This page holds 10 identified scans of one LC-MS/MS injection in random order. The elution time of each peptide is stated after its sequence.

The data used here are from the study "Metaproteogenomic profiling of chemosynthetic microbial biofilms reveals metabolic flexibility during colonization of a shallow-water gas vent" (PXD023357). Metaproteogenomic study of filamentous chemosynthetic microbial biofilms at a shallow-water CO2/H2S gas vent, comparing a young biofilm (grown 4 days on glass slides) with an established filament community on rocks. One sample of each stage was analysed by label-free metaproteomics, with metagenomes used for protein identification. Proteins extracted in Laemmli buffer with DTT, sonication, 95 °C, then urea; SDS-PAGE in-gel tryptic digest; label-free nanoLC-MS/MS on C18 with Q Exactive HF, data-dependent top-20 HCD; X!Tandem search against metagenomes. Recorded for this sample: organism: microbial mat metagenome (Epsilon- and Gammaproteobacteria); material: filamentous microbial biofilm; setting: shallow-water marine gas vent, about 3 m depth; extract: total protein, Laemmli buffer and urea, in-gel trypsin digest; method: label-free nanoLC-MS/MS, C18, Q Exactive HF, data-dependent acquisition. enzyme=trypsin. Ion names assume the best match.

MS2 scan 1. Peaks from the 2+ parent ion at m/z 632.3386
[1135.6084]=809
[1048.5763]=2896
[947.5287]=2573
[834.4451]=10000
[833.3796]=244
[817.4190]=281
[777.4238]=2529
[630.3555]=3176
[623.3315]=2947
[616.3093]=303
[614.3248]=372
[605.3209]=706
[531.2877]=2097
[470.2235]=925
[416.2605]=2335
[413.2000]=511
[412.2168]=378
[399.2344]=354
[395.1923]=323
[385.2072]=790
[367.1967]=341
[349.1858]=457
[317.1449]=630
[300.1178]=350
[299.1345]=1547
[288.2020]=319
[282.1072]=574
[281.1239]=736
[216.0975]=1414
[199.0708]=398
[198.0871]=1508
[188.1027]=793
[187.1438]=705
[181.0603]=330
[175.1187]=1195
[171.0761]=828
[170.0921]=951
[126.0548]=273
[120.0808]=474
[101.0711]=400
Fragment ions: y1+ 175.1187, y2+ 288.2020, y3+ 416.2605, y4+ 531.2877, y5+ 630.3555, y6+ 777.4238, y7+ 834.4451, y8+ 947.5287, y9+ 1048.5763, y10+ 1135.6084, b2+ 216.0975, b3+ 317.1449, y3-NH3+ 399.2344, y7-NH3+ 817.4190, b2-H2O+ 198.0871, b2-NH3+ 199.0708, b3-H2O+ 299.1345, b3-NH3+ 300.1178, b4-H2O+ 412.2168, b4-NH3+ 413.2000, b5-NH3+ 470.2235, b6-H2O+ 616.3093, a1+ 101.0711, a2+ 188.1027, parent-H2O++ 623.3315, Imm-F 120.0808
Peptide: QSTLGFVDQLR
Reliability: almost certain
Could also be: nothing close
Retention time: 117.9 min

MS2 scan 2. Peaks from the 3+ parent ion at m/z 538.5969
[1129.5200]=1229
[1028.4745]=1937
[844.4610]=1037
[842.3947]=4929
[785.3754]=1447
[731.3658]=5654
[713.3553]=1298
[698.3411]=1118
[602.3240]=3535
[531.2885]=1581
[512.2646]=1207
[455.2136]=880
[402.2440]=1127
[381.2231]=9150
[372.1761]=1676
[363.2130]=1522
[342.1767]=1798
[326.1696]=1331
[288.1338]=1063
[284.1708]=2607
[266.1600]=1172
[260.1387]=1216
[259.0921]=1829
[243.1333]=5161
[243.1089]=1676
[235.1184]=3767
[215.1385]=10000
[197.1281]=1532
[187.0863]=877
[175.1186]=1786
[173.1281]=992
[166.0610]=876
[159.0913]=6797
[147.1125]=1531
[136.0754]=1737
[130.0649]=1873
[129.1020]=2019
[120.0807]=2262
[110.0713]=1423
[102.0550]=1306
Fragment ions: y1+ 147.1125, y2+ 284.1708, y3+ 381.2231, y4+ 512.2646, y5+ 698.3411, y6+ 785.3754, y7+ 842.3947, y8+ 1028.4745, y9+ 1129.5200, b2+ 243.1333, b3+ 372.1761, y1-H2O+ 129.1020, y2-H2O+ 266.1600, y3-H2O+ 363.2130, a2+ 215.1385, int(PH) 235.1184, int(EE) 259.0921, int(TW-CO) 260.1387, int(TW) 288.1338, Imm-E 102.0550, Imm-H 110.0713, Imm-W 159.0913
Peptide: LEELTWGSWMPHK
Reliability: almost certain
Could also be: nothing close
Retention time: 132.9 min

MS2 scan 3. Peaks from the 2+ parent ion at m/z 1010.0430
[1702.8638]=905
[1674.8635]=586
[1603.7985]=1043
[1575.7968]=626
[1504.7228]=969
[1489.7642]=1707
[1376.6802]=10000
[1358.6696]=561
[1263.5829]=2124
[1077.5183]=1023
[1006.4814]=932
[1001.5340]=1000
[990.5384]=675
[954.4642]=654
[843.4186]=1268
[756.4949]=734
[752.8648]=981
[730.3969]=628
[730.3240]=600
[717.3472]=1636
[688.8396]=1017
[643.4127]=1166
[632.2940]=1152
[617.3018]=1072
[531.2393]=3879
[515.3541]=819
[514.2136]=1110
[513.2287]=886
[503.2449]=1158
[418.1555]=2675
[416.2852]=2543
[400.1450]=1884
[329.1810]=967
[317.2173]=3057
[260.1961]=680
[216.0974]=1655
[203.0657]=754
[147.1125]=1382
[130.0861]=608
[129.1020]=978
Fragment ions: y1+ 147.1125, y2+ 260.1961, y3+ 317.2173, y4+ 416.2852, y5+ 515.3541, y7+ 643.4127, y8+ 756.4949, b7+ 843.4186, b8+ 1006.4814, b9+ 1077.5183, b11+ 1263.5829, b11++ 632.2940, b12++ 688.8396, b13++ 717.3472, b14+ 1504.7228, b14++ 752.8648, b15+ 1603.7985, b16+ 1702.8638, y1-H2O+ 129.1020, y1-NH3+ 130.0861, a15+ 1575.7968, a16+ 1674.8635, parent-NH3++ 1001.5340
Peptide: REEVSEIYAGEIGAVVGLK
Reliability: almost certain
Could also be: nothing close
Retention time: 135.4 min

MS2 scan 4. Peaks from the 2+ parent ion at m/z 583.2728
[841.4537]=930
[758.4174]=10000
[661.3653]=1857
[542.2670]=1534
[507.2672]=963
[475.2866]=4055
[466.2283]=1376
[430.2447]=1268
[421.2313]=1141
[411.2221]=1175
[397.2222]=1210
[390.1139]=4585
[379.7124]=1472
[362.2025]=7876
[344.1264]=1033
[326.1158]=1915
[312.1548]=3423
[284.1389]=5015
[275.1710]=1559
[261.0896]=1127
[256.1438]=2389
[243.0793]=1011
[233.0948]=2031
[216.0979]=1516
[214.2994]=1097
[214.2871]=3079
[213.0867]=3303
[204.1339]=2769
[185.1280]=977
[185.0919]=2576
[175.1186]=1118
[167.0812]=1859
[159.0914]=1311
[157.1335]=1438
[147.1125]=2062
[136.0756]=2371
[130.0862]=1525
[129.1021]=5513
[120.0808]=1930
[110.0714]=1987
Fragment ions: y1+ 147.1125, y2+ 204.1339, y3+ 275.1710, y4+ 362.2025, y5+ 475.2866, y6+ 661.3653, y7+ 758.4174, y7++ 379.7124, b2+ 261.0896, y1-H2O+ 129.1021, y1-NH3+ 130.0862, y8-CH4SO+ 841.4537, b2-H2O+ 243.0793, b3-CH4SO+ 344.1264, b3-H2O+ 390.1139, a2+ 233.0948, int(SAG) 216.0979, int(PW-CO) 256.1438, int(PW) 284.1389, int(PWI) 397.2222, Imm-W 159.0914
Peptide: EMM[+15.9949]PWISAGK
Reliability: almost certain
Could also be: nothing close
Retention time: 87.2 min

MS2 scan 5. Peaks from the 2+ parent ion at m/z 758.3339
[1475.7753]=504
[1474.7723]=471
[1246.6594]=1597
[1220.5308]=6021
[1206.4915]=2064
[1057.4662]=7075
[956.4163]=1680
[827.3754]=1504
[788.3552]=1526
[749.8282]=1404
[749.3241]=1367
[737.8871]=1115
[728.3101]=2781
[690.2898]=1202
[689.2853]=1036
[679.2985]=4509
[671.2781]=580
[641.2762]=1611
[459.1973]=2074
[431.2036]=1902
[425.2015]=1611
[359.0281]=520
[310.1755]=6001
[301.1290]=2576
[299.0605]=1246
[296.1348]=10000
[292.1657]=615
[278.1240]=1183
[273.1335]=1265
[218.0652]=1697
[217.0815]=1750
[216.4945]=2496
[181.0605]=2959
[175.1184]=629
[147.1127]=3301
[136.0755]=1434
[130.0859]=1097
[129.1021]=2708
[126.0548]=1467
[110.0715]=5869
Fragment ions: y1+ 147.1127, y2+ 310.1755, y3+ 425.2015, y5+ 641.2762, y6+ 728.3101, y7+ 827.3754, y8+ 956.4163, y9+ 1057.4662, y10+ 1220.5308, y11++ 679.2985, b3+ 296.1348, b4+ 459.1973, b6+ 689.2853, b7+ 788.3552, b11+ 1206.4915, y1-H2O+ 129.1021, y1-NH3+ 130.0859, y2-H2O+ 292.1657, b3-H2O+ 278.1240, b6-H2O+ 671.2781, a4+ 431.2036, parent-H2O++ 749.3241, int(SE) 217.0815, int(HY-CO) 273.1335, int(HY) 301.1290, Imm-H 110.0715, Imm-Y 136.0755, parent-H2O++ isotope 749.8282
Peptide: TGHYTEVSSEDYK
Reliability: almost certain
Could also be: nothing close
Retention time: 43.2 min

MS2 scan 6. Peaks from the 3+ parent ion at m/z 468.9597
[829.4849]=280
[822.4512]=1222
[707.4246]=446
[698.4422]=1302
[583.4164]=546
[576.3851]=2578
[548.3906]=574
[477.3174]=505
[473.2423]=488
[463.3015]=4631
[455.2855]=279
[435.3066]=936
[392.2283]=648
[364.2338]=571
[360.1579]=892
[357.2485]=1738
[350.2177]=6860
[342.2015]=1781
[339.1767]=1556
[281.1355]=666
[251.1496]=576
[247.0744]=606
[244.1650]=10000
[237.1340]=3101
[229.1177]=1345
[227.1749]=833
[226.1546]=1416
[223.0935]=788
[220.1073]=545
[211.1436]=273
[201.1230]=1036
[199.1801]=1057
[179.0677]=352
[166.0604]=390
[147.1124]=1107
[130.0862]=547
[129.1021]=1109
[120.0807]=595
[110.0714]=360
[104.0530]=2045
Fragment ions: y1+ 147.1124, y2+ 244.1650, y3+ 357.2485, y5+ 583.4164, y6+ 698.4422, y7+ 829.4849, b2+ 237.1340, b3+ 350.2177, b4+ 463.3015, b5+ 576.3851, b6+ 707.4246, b7+ 822.4512, y1-H2O+ 129.1021, y1-NH3+ 130.0862, y2-H2O+ 226.1546, a4+ 435.3066, a5+ 548.3906, int(LI-CO) 199.1801, int(DL-CO) 201.1230, int(IP) 211.1436, int(LI) 227.1749, int(DL) 229.1177, int(MD) 247.0744, int(HL) 251.1496, int(DLL) 342.2015, int(IMD) 360.1579, int(HLI) 364.2338, int(DLLI) 455.2855, int(IIMD) 473.2423, int(HLII) 477.3174, Imm-M 104.0530, Imm-H 110.0714
Peptide: VHLIIMDLLIPK
Reliability: almost certain
Could also be: nothing close
Retention time: 154.6 min

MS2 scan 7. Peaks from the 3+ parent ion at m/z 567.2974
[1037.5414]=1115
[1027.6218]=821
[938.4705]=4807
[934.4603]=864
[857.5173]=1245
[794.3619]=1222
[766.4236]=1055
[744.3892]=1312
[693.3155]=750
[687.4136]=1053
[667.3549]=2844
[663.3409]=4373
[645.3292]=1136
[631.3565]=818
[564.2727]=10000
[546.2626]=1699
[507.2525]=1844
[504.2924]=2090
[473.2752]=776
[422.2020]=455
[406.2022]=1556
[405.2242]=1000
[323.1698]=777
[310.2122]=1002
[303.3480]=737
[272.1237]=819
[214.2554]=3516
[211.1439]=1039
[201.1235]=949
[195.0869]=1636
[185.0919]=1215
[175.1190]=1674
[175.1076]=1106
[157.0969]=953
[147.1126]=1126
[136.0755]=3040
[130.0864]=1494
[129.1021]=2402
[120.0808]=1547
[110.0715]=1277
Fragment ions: y1+ 175.1190, y4+ 406.2022, y5+ 507.2525, y6+ 564.2727, y7+ 663.3409, y10+ 934.4603, b2+ 195.0869, b4+ 405.2242, b5+ 504.2924, b6+ 667.3549, b7+ 766.4236, b9+ 938.4705, b10+ 1037.5414, y6-H2O+ 546.2626, y7-H2O+ 645.3292, y7-H2O++ 323.1698, int(VG-CO) 129.1021, int(VG) 157.0969, int(PL) 211.1439, int(VGD) 272.1237, int(PLV) 310.2122, int(PLVY) 473.2752, Imm-H 110.0715, Imm-Y 136.0755
Peptide: GHPLVYVGDVVGTGSSR
Reliability: almost certain
Could also be: nothing close
Retention time: 96.0 min

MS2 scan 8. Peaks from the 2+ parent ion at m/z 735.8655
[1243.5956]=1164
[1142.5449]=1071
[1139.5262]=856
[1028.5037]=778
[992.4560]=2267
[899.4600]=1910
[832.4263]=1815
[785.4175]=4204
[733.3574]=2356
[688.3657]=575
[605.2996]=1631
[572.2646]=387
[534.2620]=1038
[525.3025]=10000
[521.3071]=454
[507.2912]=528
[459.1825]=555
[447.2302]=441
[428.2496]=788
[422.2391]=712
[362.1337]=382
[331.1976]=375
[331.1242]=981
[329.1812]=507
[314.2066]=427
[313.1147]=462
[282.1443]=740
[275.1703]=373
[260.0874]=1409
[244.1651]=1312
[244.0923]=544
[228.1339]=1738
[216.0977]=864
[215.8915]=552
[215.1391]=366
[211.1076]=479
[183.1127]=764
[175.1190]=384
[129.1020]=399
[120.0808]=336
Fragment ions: y2+ 244.1651, y3+ 331.1976, y4+ 428.2496, y5+ 525.3025, y6+ 688.3657, y7+ 785.4175, y8+ 899.4600, y9+ 1028.5037, y10+ 1142.5449, y11+ 1243.5956, b2+ 228.1339, b3+ 329.1812, b5+ 572.2646, y1-H2O+ 129.1020, y5-H2O+ 507.2912, b2-NH3+ 211.1076, int(NT) 216.0977, int(NE) 244.0923, int(PPS) 282.1443, int(NTNE) 459.1825
Peptide: LNTNENPYPPSPK
Reliability: almost certain
Could also be: nothing close
Retention time: 54.6 min

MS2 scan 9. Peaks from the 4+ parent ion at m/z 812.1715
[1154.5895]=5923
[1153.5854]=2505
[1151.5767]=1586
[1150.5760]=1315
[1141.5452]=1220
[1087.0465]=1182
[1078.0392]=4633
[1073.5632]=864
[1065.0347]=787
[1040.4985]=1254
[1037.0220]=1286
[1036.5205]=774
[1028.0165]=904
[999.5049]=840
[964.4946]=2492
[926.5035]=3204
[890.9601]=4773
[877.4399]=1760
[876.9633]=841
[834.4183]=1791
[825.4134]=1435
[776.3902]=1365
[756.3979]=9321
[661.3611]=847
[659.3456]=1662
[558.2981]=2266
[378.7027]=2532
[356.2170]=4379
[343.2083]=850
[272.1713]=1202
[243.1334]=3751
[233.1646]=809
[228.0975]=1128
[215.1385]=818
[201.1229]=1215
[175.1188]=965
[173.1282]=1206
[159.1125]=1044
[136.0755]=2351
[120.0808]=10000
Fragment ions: y1+ 175.1188, y2+ 272.1713, y3+ 343.2083, y5+ 558.2981, y6+ 659.3456, y7+ 756.3979, y7++ 378.7027, y9+ 926.5035, y10+ 1073.5632, b2+ 201.1229, b9+ 1150.5760, b14++ 834.4183, b15++ 890.9601, b16++ 964.4946, b18++ 1036.5205, b19++ 1087.0465, b14-H2O++ 825.4134, b17-NH3++ 999.5049, b18-NH3++ 1028.0165, b19-H2O++ 1078.0392, b20-H2O++ 1151.5767, a2+ 173.1282, int(IT) 215.1385, Imm-F 120.0808, Imm-Y 136.0755, b18++ isotope 1037.0220
Peptide: SLITFWQHHPGLSYLFSGTFIGPTSQAPR
Reliability: almost certain
Could also be: nothing close
Retention time: 154.2 min

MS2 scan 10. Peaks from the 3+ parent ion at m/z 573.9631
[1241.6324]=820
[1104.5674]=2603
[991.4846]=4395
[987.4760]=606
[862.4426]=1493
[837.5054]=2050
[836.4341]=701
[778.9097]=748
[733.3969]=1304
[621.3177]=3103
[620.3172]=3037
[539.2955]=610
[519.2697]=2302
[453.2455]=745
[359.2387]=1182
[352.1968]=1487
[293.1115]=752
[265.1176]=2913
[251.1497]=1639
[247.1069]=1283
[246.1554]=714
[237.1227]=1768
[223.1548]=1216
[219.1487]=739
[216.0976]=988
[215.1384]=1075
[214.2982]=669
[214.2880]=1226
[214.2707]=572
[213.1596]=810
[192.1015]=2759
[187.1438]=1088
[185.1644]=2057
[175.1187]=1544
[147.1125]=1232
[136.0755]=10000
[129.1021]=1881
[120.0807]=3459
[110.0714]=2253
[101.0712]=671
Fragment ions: y1+ 175.1187, y2+ 246.1554, y3+ 359.2387, y4+ 519.2697, y5+ 620.3172, y6+ 733.3969, y7+ 862.4426, y8+ 991.4846, y9+ 1104.5674, y10+ 1241.6324, y10++ 621.3177, y13++ 778.9097, b2+ 265.1176, b8+ 987.4760, b2-H2O+ 247.1069, a2+ 237.1227, int(TI-CO) 187.1438, int(TI) 215.1384, int(IH-CO) 223.1548, int(IH) 251.1497, int(TIH) 352.1968, int(TTIH) 453.2455, Imm-H 110.0714, Imm-Y 136.0755
Peptide: YTTIHIEELTC[+57.0215]LAR
Reliability: almost certain
Could also be: nothing close
Retention time: 127.3 min